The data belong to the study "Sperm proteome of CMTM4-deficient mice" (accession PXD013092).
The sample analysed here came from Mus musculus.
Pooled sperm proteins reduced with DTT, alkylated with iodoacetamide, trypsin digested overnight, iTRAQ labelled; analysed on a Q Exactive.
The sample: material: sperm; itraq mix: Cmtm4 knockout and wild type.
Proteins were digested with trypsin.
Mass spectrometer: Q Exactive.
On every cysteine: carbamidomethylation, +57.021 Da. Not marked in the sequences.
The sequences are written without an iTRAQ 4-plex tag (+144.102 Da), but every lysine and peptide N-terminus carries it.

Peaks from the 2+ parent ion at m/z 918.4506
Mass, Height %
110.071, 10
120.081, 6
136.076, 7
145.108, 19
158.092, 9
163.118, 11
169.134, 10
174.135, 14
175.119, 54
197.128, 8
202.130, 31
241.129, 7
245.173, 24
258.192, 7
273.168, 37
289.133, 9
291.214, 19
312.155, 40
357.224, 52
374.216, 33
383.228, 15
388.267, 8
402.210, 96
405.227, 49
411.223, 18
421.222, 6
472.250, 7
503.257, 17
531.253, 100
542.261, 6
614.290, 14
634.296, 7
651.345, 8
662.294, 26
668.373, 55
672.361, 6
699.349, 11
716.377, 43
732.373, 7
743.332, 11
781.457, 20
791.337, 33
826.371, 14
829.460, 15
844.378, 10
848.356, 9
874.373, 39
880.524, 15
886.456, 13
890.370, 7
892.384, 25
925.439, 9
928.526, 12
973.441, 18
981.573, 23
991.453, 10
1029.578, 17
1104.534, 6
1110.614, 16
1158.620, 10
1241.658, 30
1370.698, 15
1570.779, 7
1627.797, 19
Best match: GAEEM[+15.9949]ETVIPVDVMR
Confidence: moderate
Lower-ranked matches: GAEEMETVIPVDVM[+15.9949]R - very low
The fragments leave the site open.
Protein's organism: Mus musculus
Measured neutral mass: 1834.887 Da
Peaks accounted for for the first candidate: 175.119 -> y1, 405.227 -> y3, 716.377 -> y6, 829.460 -> y7, 928.526 -> y8, 1029.578 -> y9, 1158.620 -> y10, 202.130 -> b1, 273.168 -> b2, 402.210 -> b3, 531.253 -> b4, 158.092 -> y1-NH3, 289.133 -> y2-NH3, 699.349 -> y6-NH3, 1241.658 -> y11-CH4SO, 1370.698 -> y12-CH4SO, 1570.779 -> y14-CH4SO, 614.290 -> b5-CH4SO, 743.332 -> b6-CH4SO, 844.378 -> b7-CH4SO, 890.370 -> b7-H2O, 174.135 -> a1, 245.173 -> a2, 374.216 -> a3, 503.257 -> a4, 886.456 -> parent-CH4SO(2+), 169.134 -> int PV-CO, 197.128 -> int PV, 312.155 -> int PVD, 411.223 -> int PVDV, 542.261 -> int PVDVM, 145.108 -> whole tag